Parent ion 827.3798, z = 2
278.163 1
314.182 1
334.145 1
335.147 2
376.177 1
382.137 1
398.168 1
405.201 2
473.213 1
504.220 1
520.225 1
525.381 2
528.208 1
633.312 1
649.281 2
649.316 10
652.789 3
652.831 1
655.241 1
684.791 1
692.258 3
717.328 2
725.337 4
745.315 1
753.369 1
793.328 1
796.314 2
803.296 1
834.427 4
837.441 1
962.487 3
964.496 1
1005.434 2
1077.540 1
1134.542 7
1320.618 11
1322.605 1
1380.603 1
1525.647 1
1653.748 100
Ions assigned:
405.201 → y3 +EEK
649.316 → y5 +PF
834.427 → y7 +GK
962.487 → y8 +Q
1077.540 → y9 +D
1134.542 → y10 +G
1320.618 → y11 +W
725.337 → y12^2 +E
334.145 → b3 +GFE
520.225 → b4 +W
692.258 → b6 +GD
1005.434 → b9 +QGK
803.296 → b7-NH3
745.315 → b13-H2O^2
1653.748 → p
314.182 → internal QGK
Ranking:
1. GFEWGDQGKPFEEK [99%]
Calculated monoisotopic mass: 1652.7471 Da; Matched intensity: 83%; Cleavages seen: 8 of 13; Organism: Caulobacter vibrioides; Precursor neutral mass: 1652.745 Da

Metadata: The sample material stems from Caulobacter vibrioides NA1000. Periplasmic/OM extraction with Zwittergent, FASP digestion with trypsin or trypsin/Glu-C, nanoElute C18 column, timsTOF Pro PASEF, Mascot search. Sample details: strain: NA1000; medium: PYE. Digested with trypsin. The spectra were recorded on timsTOF Pro.